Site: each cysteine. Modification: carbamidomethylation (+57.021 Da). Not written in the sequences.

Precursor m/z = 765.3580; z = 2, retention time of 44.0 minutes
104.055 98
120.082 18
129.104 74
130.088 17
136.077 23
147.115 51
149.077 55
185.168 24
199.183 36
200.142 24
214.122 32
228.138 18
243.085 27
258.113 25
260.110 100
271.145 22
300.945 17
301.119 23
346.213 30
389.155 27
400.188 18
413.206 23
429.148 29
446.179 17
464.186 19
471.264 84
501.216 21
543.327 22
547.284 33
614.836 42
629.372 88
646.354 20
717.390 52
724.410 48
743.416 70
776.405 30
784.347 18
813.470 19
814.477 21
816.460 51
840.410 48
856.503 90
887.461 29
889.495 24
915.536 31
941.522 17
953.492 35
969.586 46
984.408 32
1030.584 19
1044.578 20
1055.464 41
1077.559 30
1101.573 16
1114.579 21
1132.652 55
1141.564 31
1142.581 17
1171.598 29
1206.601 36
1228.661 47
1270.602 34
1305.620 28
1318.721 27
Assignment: MQEGMLSLM[Oxidation]QM[Oxidation]AK
Certainty: almost certain, 99%
Other contenders: none close
Chemical formula: C61H108N16O21S4
Theoretical neutral mass: 1528.6758 Da
Explained intensity: 32%
Backbone bonds with an ion: 6 of 12
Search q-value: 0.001
Protein: Acetyl-coenzyme A carboxylase carboxyl transferase subunit beta (accD, A0A291C1B9)
Protein's organism: Brochothrix thermosphacta
Residues the ladder does not order: M1-Q2, S7-A12
Marked peaks:
ion	m/z
imm M	104.06
y1-H2O+	129.10
y1-NH3+	130.09
y1+	147.12
y2-H2O+	200.14
b2-NH3+	243.09
b2+	260.11
b3+	389.16
b4-NH3+	429.15
b4+	446.18
y7-CH4SO+	776.41
y7+	840.41
y8-CH4SO+	889.50
y8+	953.49
y10-CH4SO+	1077.56
y10+	1141.56
y11-CH4SO+	1206.60
y11+	1270.60
Likely interfering peptide: VSNPSEVVAVGDEVK, charge 2, m/z 764.91; its peaks: y5+ 547.28, y6+ 646.35, y7+ 717.39, y8+ 816.46, y10+ 1044.58, y12+ 1228.66

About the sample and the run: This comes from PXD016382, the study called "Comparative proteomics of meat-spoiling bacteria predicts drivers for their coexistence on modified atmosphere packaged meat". Sample conditions: material: bacterial cells; medium: meat simulation medium; time: exponential growth phase. The enzyme used for digestion was trypsin. Mass spectrometer Q Exactive HF-X, fragmentation HCD.